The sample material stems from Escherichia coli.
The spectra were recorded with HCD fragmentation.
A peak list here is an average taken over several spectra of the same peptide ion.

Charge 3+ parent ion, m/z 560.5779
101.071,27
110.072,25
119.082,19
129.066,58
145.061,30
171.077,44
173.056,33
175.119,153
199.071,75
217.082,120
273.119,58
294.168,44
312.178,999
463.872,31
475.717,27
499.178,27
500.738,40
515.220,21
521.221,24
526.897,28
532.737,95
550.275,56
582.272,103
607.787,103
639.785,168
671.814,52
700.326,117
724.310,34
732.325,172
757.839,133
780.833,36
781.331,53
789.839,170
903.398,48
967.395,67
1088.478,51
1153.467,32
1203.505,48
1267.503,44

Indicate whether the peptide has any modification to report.
Yes, it has deamidation on N2 and oxidation on M8.

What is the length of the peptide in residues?
Residues: 14.

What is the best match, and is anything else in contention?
{"TN[Deamidated]GQDVNM[Oxidation]RGYDHR": 0.99}

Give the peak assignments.
* 312.178 = y2
* 732.325 = y12++
* 789.839 = y13++
* 639.785 = y10++
* 175.119 = y1
* 757.839 = y13-CH4SO++
* 217.082 = b2
* 700.326 = y12-CH4SO++
* 607.787 = y10-CH4SO++
* 582.272 = y9++
* 532.737 = y8++
* 199.071 = b2-H2O
* 550.275 = y9-CH4SO++
* 781.331 = y13-NH3++
* 294.168 = y2-H2O
* 500.738 = y8-CH4SO++
* 780.833 = y13-H2O++
* 173.056 = internal-N[Deamidated]G
* 145.061 = internal-N[Deamidated]G-CO
* 526.897 = y13+++
* 101.071 = Q immonium
* 475.717 = y7++
* 499.178 = b5-H2O
* 110.072 = H immonium